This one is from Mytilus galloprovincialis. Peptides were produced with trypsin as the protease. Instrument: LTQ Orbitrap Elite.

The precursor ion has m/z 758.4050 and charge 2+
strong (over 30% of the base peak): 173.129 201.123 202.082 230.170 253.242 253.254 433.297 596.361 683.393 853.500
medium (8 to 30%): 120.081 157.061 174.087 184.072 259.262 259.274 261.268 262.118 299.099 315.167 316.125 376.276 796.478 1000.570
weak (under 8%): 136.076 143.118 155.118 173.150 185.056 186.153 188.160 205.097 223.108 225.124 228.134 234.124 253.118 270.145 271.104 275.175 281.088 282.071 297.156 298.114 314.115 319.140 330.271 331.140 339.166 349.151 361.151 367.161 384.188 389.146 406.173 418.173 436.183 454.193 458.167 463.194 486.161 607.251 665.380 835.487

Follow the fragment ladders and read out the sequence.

Given a precursor m/z of 758.4050 and a charge of 2+, the neutral mass equals 1514.795 Da.

With water plus a proton (19.018) as the starting point, the y ladder from the C-terminus reads:
y1 376.276: +357.258 = K(+229.16)
y2 433.297: +57.021 = G
y3 596.361: +163.064 = Y
y4 683.393: +87.032 = S
y5 796.478: +113.085 = L/I
y6 853.500: +57.022 = G
y7 1000.570: +147.070 = F
Step from the last y ion to MH+: 515.23 = a gap, left open

Starting from a proton (1.007), the b series reads from the N-terminus:
b2 201.123: +200.116 = maybe L/I + S, or T + V; order not shown
b3 315.167: +114.044 = N

Joining the ladders at b 315.167 and y 1000.570: 201.07 = maybe N + S; order not shown

Reading, N- to C-terminus: <gap 200.116>N<gap 201.07>FGLSYGK[+229.1629] (unresolved stretches are given as masses). Mass does not tell L from I, so L stands for either.

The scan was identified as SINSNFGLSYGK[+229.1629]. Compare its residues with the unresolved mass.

The gap of 200.116 is SI, calculated 200.116.
The gap of 201.07 is SN, calculated 201.075.
Peptide mass: 1514.793 Da (calculated).

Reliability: high, 99%
Annotation:
mz,ion
376.28,y1
433.30,y2
596.36,y3
683.39,y4
796.48,y5
853.50,y6
1000.57,y7
201.12,b2
315.17,b3
665.38,y4-H2O
835.49,y6-H2O
297.16,b3-H2O
384.19,b4-H2O
173.13,a2
174.09,internal-NS-CO
184.07,internal-NS-H2O
202.08,internal-NS
205.10,internal-FG
228.13,internal-IN
234.12,internal-NF-CO
262.12,internal-NF
298.11,internal-NSN-H2O
316.13,internal-NSN
319.14,internal-NFG
331.14,internal-SNF-H2O
349.15,internal-SNF
406.17,internal-SNFG
463.19,internal-NSNF
120.08,Imm-F
136.08,Imm-Y
230.17,intact tag